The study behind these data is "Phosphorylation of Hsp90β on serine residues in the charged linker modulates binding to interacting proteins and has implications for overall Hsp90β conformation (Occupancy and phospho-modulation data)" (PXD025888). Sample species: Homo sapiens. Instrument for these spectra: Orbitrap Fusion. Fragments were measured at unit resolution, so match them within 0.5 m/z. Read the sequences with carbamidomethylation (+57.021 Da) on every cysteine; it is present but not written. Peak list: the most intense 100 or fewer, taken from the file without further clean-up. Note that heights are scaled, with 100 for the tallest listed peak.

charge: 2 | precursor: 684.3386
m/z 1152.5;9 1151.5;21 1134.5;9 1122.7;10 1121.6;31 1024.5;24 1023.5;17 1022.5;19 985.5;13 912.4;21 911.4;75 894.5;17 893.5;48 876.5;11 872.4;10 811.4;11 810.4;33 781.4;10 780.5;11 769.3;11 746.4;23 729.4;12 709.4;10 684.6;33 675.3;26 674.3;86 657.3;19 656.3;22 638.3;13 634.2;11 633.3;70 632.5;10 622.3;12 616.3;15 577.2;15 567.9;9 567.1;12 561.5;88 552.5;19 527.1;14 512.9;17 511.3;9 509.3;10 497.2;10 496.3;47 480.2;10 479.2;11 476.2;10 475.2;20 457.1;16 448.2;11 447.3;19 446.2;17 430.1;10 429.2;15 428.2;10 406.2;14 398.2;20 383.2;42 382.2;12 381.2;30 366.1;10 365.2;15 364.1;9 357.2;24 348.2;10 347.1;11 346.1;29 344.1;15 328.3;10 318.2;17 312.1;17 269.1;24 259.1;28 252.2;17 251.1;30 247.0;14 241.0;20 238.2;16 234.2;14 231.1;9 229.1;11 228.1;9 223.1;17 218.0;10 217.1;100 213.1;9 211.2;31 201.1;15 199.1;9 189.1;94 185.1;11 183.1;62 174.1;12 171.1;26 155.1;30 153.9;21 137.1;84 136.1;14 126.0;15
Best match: SEEEFIHINNK[+8.0142]
Probability: 99%
Mods: a heavy SILAC label on K11
Calculated monoisotopic mass: 1366.6608 Da
Precursor mass error: +1.3 ppm
Matched intensity: 40%
Bonds covered: 9 of 10
Species: Homo sapiens
Observed mass: 1366.663 Da
Stretches of unproven order: S1-E2
Peak identities:
b2: 217.1
a2: 189.1
y1-H2O: 137.1
y5: 633.3
y7: 893.5
y4: 496.3
y3: 383.2
y1: 155.1
y2-H2O: 251.1
b3: 346.1
y2: 269.1
y6: 746.4
y9: 1151.5
b4: 475.2
y7^2 or a4: 447.3
y8: 1022.5
y7 M+1: 894.5
a3: 318.2
b4-H2O: 457.1
y5-NH3: 616.3
y3-H2O: 365.2
b8: 985.5
y6-NH3: 729.4
b5: 622.3
y5 M+1: 634.2
y7-NH3: 876.5
b7: 872.4
y4 M+1: 497.2
b2-H2O: 199.1
y9 M+1: 1152.5